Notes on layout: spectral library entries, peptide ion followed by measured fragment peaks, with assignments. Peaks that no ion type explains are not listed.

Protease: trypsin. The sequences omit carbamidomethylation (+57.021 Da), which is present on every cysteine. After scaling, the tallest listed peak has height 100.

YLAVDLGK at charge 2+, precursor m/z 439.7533
72.082	14	V immonium
84.082	5	K-NH3 immonium
86.097	30	L/I immonium
129.103	8	y1-H2O
130.087	6	y1-NH3
136.076	100	Y immonium
143.118	3	internal AV-CO
147.113	6	y1
171.112	2	internal AV
201.124	3	internal DL-CO
204.135	14	y2
229.119	1	internal DL
249.160	56	a2
277.155	12	b2
286.140	15	internal AVD
317.220	15	y3
348.193	2	b3
399.224	3	internal LAVD
432.246	8	y4
531.313	5	y5
602.351	22	y6
715.431	1	y7
Reliability: 0.99

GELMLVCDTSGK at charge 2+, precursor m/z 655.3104
104.053	15	M immonium
129.103	25	y1-H2O
130.087	21	y1-NH3
147.113	42	y1
159.077	16	a2
187.072	73	b2
204.134	18	y2
217.137	54	internal LM-CO
245.133	40	internal LM
282.144	13	b3-H2O
291.166	17	y3
300.157	85	b3
392.214	21	y4
667.271	85	y6
766.344	100	y7
879.429	94	y8
1010.457	62	y9
Reliability: 0.99

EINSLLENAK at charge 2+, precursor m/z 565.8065
84.045	29	E-H2O immonium
84.082	25	K-NH3 immonium
86.097	100	L/I immonium
87.056	13	N immonium
102.056	11	a1
129.102	31	y1-H2O
130.086	13	y1-NH3
147.113	38	y1
174.087	5	internal NS-CO
199.181	27	internal LL-CO
201.124	4	y2-NH3
202.082	5	internal NS
215.139	88	a2
218.150	11	y2
225.123	9	b2-H2O
227.176	13	internal LL
243.134	11	b2
315.166	12	y3-NH3
332.193	15	y3
339.165	18	b3-H2O
357.176	5	b3
426.198	16	b4-H2O
436.234	4	y8-NH3++
443.224	8	y4-H2O
444.208	4	b4
461.237	22	y4
539.282	4	b5-H2O
557.296	22	b5
574.319	57	y5
687.402	24	y6
774.438	21	y7
888.480	26	y8
Reliability: 0.99